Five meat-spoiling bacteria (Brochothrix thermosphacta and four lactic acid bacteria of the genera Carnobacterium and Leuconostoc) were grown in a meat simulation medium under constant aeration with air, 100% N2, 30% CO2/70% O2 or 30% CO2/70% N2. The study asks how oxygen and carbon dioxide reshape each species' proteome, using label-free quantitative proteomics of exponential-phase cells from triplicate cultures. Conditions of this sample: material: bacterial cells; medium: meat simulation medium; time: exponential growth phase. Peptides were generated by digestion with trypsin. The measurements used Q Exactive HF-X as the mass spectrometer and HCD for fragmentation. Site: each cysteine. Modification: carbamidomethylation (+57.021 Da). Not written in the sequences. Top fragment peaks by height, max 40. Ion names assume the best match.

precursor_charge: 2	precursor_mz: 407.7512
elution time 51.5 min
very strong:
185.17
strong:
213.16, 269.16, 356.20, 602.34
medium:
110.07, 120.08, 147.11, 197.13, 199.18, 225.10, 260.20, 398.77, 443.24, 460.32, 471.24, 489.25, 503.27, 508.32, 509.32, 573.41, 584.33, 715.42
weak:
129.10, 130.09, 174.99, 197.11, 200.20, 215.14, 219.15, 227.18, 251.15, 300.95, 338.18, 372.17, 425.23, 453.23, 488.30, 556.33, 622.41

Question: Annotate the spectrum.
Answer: {"y2 +HL": 269.16, "y3 +S": 356.20, "y4 +F": 503.27, "y5 +V": 602.34, "y6 +I": 715.42, "b2 +VI": 213.16, "y2-H2O": 251.15, "y3-H2O": 338.18, "y5-H2O": 584.33, "a2": 185.17, "int. SH": 225.10, "int. FSH": 372.17, "int. VFSH": 471.24, "imm(H)": 110.07, "imm(F)": 120.08}

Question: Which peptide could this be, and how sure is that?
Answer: VIVFSHL
Reliability: confident

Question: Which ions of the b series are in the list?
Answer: b2.

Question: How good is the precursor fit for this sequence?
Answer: The computed m/z is 407.7447; the error is therefore +15.9 ppm.

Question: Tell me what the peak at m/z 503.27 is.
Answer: Ion y4 is the peak at m/z 503.27: the last 4 residues (FSHL), charge 1+.

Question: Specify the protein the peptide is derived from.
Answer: Phosphoglycerate kinase (pgk, A0A5F0N648, Carnobacterium divergens), residues 54 to 60; it is shared, with other genes numbering 1.